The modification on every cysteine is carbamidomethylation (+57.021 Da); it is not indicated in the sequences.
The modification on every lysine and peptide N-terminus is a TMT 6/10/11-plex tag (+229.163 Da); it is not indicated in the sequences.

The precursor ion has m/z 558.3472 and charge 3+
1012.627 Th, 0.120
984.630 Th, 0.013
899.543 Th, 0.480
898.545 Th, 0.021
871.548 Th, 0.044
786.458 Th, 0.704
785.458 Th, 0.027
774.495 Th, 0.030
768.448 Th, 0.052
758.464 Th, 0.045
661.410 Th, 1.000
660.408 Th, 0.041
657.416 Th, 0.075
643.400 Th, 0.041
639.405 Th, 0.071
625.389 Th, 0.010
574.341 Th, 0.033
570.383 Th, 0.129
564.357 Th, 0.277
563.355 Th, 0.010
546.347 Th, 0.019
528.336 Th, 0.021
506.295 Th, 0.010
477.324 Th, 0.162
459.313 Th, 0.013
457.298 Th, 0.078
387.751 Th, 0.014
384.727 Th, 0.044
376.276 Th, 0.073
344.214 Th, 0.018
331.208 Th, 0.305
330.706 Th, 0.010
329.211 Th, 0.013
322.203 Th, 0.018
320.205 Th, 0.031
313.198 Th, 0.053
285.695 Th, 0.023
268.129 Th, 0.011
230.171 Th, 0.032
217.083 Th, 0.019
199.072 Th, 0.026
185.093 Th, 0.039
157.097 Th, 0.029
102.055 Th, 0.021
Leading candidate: NLLSELLPSTK
How sure: almost certain
Runners-up: n/a
PTMs: only the fixed ones
Formula: C70[13C]8H135N15[15N]2O22
Theoretical neutral mass: 1672.0177 Da
Bond coverage: 10 of 10
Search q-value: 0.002
Protein match: 1,3-beta-glucan synthase (CHLRE_13g574900v5, A0A2K3CZX6)
Residues: 2907-2917
Protein's organism: Chlamydomonas reinhardtii
Precursor neutral mass: 1672.020 Da
Residues whose order the peaks leave open: none
Ion assignments:
| m/z | ion |
|---|---|
| 102.055 | imm(E) |
| 157.097 | internal PS-CO |
| 185.093 | internal PS |
| 199.072 | internal SE-H2O |
| 217.083 | internal SE |
| 230.171 | intact tag |
| 322.203 | y4-H2O++ |
| 331.208 | y4++ |
| 344.214 | b1 |
| 376.276 | y1 |
| 387.751 | y5++ |
| 457.298 | b2 |
| 459.313 | y2-H2O |
| 477.324 | y2 |
| 546.347 | y3-H2O |
| 564.357 | y3 |
| 570.383 | b3 |
| 639.405 | b4-H2O |
| 643.400 | y4-H2O |
| 657.416 | b4 |
| 661.410 | y4 |
| 758.464 | a5 |
| 768.448 | b5-H2O |
| 774.495 | y5 |
| 786.458 | b5 |
| 871.548 | a6 |
| 899.543 | b6 |
| 984.630 | a7 |
| 1012.627 | b7 |

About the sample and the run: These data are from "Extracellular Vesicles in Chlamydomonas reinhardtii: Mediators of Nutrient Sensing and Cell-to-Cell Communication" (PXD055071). The sample under study is from Chlamydomonas reinhardtii. Recorded for this sample: material: extracellular vesicles from culture medium. The enzyme used for digestion was trypsin. Acquisition details: instrument Orbitrap Fusion, fragmentation HCD.